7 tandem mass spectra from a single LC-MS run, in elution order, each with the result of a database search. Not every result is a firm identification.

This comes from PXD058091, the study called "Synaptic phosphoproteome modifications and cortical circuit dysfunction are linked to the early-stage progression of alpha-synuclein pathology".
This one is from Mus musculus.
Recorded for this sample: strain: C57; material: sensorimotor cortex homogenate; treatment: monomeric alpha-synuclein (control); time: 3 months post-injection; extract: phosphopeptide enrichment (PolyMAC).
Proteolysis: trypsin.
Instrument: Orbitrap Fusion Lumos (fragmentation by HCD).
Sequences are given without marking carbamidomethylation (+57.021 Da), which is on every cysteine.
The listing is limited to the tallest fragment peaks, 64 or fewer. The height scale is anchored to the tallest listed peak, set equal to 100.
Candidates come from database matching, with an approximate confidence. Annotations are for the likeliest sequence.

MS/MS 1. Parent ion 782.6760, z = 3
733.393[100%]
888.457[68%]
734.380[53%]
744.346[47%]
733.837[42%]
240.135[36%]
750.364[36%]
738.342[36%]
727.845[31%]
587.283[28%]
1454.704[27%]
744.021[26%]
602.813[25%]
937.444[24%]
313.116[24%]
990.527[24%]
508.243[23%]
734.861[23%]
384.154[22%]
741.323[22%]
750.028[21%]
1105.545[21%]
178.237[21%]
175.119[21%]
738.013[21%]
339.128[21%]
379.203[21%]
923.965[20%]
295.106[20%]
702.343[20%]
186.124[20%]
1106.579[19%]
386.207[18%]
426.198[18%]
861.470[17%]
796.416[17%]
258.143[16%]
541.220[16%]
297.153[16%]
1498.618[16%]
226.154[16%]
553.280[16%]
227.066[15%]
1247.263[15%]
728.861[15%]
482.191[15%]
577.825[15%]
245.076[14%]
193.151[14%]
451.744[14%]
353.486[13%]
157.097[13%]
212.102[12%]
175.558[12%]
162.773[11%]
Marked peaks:
- 297.15: b3-H2O
- 379.20: y3
- 426.20: b4-H2O
- 508.24: y4
- 541.22: b5-H2O
- 553.28: y9++
- 587.28: int(PKETM)
- 602.81: y10++
- 702.34: y12-NH3++
- 733.39: y6
- 861.47: y7
- 990.53: y8
- 1105.55: y9
Peptide: EGKEDEAS[Phospho]TDVDEKPKETMK 60%; or EGKEDEAST[Phospho]DVDEKPKETMK 30%

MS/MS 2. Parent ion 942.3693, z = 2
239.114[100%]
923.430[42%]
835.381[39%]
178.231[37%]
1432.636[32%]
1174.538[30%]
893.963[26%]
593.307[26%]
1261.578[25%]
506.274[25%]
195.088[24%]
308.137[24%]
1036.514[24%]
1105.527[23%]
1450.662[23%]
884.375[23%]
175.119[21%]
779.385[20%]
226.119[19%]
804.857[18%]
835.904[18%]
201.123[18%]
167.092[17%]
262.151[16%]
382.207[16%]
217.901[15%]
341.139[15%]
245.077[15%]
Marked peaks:
- 175.12: y1
- 239.11: b2
- 262.15: y2
- 308.14: b3-H3PO4
- 506.27: y4
- 593.31: y5
- 923.43: y9
- 1036.51: y10
- 1105.53: y11-H3PO4
Peptide: THS[Phospho]TSSS[Phospho]IGSGESPFSR 40%; or THS[Phospho]TS[Phospho]SSIGSGESPFSR 15%; or THS[Phospho]TSS[Phospho]SIGSGESPFSR 10%; or THSTSS[Phospho]S[Phospho]IGSGESPFSR 10%

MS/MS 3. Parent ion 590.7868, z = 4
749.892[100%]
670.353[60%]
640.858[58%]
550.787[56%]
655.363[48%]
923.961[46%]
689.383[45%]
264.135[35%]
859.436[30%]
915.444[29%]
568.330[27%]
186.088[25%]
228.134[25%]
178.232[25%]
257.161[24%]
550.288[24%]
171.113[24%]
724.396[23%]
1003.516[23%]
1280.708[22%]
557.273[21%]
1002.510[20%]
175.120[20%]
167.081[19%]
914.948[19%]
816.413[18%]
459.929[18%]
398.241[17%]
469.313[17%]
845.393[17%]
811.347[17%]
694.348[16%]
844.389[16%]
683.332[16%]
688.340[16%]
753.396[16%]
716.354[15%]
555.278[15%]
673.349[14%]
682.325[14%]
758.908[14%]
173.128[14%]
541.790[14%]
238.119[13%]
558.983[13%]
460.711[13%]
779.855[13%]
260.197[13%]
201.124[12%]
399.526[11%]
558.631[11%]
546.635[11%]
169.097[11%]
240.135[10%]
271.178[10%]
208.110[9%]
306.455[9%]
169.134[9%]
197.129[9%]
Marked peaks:
- 171.11: b2
- 186.09: int(GGA)
- 228.13: b3
- 398.24: b5
- 459.93: y13+++
- 568.33: y5
- 640.86: y12++
- 655.36: y6
- 689.38: y13++
- 1280.71: y12
Peptide: LGGAVEDSSS[Phospho]PPSTLNLSGAHRK 50%; or LGGAVEDS[Phospho]SSPPSTLNLSGAHRK 20%; or LGGAVEDSS[Phospho]SPPSTLNLSGAHRK 15%

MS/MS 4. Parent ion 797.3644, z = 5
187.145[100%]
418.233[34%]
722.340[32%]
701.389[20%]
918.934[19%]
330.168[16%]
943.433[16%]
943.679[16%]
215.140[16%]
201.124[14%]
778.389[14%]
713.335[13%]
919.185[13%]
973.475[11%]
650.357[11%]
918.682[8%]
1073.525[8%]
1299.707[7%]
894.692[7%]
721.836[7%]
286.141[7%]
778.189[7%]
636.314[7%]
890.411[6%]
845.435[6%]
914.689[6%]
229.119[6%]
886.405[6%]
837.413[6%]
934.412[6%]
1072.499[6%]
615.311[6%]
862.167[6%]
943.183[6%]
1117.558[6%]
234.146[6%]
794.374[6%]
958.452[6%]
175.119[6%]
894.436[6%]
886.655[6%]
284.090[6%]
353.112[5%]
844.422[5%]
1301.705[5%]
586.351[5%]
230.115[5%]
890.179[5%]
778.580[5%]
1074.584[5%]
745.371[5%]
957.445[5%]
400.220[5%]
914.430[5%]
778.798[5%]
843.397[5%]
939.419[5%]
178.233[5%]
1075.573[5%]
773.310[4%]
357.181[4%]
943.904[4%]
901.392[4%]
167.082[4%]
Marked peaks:
- 187.15: a2
- 215.14: b2
- 234.15: y2
- 286.14: int(DLG)
- 330.17: b3
- 357.18: int(DLGA)
- 400.22: y4-H2O
- 418.23: y4
- 650.36: y13++
- 701.39: y7
- 894.44: y17-H2O++
- 1074.58: y11
- 1299.71: y13
Peptide: TIDLGAAAHYTGDKAS[Phospho]PDQNASTHT[Phospho]PQSSAKPSVPSSK 15%; or TIDLGAAAHYTGDKAS[Phospho]PDQNAS[Phospho]THTPQSSAKPSVPSSK 10%; or TIDLGAAAHY[Phospho]TGDKAS[Phospho]PDQNASTHTPQSSAKPSVPSSK 5%; or TIDLGAAAHYTGDKAS[Phospho]PDQNAST[Phospho]HTPQSSAKPSVPSSK 5%

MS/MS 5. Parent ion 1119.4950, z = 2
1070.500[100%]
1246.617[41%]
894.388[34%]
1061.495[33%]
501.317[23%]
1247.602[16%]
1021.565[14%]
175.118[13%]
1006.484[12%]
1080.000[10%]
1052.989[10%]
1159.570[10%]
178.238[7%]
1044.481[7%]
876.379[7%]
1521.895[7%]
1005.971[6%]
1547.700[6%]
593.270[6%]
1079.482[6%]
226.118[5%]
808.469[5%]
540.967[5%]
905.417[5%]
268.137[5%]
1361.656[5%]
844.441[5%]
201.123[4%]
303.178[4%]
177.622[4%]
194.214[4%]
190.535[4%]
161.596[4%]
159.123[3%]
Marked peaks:
- 175.12: y1
- 303.18: y2
- 501.32: y4
- 593.27: b5-H3PO4
- 844.44: y7
- 894.39: b7-H3PO4
- 1005.97: y17-H3PO4++
- 1070.50: precursor-H3PO4++
- 1159.57: y10
- 1246.62: y11
- 1361.66: y12
- 1547.70: y13
Peptide: ETRHS[Phospho]WDSPAFNNDVVQR 70%; or ET[Phospho]RHSWDSPAFNNDVVQR 30%

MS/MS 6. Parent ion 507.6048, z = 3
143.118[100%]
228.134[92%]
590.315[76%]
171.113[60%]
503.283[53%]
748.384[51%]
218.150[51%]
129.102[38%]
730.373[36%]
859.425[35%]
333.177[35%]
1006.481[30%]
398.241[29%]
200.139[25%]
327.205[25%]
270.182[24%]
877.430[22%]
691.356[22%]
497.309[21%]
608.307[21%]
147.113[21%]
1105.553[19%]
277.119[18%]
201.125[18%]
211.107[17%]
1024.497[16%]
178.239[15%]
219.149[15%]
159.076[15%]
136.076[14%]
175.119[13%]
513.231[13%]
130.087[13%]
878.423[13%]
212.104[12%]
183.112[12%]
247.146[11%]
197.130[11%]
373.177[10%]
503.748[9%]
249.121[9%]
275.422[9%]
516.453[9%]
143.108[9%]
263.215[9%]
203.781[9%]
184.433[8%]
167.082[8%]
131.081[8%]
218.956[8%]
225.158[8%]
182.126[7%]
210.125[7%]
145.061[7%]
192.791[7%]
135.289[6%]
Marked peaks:
- 129.10: y1-H2O
- 130.09: y1-NH3
- 131.08: int(GT-CO)
- 143.12: a2
- 145.06: int(SG)
- 147.11: y1
- 159.08: int(GT)
- 171.11: b2
- 200.14: y2-H2O
- 201.13: y2-NH3
- 218.15: y2
- 219.15: int(VF-CO)
- 228.13: int(VQ)
- 247.15: int(VF)
- 270.18: b3
- 277.12: int(FE)
- 327.21: int(VVQ)
- 333.18: y3
- 398.24: b4
- 497.31: b5
- 503.28: y5
- 503.75: y10-H2O++
- 590.32: y6
- 691.36: y7
- 730.37: y8-H2O
- 748.38: y8
- 859.43: y9-H2O
- 877.43: y9
- 1006.48: y10-H2O
- 1024.50: y10
- 1105.55: y11-H2O
Peptide: AVVQVFEGTSGIDAK 99%

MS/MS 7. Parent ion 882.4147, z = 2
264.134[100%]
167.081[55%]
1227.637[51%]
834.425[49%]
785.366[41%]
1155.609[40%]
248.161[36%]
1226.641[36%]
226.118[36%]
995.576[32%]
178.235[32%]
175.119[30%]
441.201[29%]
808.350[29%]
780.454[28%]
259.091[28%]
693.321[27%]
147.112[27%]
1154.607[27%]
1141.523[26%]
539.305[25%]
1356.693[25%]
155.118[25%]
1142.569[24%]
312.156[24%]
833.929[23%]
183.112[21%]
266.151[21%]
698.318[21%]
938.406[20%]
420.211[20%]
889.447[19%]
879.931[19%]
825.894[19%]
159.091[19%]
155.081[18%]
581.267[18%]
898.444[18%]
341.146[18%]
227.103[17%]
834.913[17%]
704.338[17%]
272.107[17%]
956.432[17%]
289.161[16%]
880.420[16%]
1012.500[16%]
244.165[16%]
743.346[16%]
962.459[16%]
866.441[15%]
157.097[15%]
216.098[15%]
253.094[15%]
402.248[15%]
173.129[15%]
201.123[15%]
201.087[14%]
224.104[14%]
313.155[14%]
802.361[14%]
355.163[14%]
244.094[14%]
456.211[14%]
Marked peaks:
- 175.12: y1
- 183.11: b2-H3PO4
- 253.09: a2
- 289.16: y2
- 312.16: b3-H3PO4
- 402.25: y3
- 441.20: b4-H3PO4
- 539.31: y4
- 780.45: y6
- 1154.61: y9
Peptide: S[Phospho]IEEACLTLQHLNR 90%